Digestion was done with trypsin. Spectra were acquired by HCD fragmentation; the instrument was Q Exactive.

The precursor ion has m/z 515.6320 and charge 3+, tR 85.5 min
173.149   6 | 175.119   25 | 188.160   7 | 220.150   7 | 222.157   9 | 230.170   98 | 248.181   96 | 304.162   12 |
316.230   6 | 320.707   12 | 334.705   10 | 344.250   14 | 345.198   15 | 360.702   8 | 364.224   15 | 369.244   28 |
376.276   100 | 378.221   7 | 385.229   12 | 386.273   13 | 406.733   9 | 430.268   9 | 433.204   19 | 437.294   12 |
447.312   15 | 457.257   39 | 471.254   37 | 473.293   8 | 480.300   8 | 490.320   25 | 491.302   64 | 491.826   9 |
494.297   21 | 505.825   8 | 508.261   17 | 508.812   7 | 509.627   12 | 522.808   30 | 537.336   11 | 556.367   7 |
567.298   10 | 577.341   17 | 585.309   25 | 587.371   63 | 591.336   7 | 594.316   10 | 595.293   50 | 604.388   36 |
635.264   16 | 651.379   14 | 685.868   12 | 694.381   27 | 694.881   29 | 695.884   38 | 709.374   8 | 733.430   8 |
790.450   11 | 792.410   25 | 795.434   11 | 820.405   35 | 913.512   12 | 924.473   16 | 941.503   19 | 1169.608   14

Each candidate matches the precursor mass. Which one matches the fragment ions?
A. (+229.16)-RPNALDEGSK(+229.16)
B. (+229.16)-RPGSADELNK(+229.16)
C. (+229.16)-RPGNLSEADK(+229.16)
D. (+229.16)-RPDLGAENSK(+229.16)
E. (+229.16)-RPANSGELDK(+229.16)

Best fit: E

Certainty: 99%
Annotation: intact tag = 230.170, b4^2 = 334.705, y1 = 376.276, b5^2 = 378.221, b1 = 386.273, b6^2 = 406.733, b7^2 = 471.254, y2-H2O = 473.293, y2 = 491.302, prec-H2O^3 = 509.627, b3-NH3 = 537.336, b9^2 = 585.309, y3 = 604.388, b4-NH3 = 651.379, y4 = 733.430, y5 = 790.450, b6-NH3 = 795.434, b7-NH3 = 924.473, b7 = 941.503, b9 = 1169.608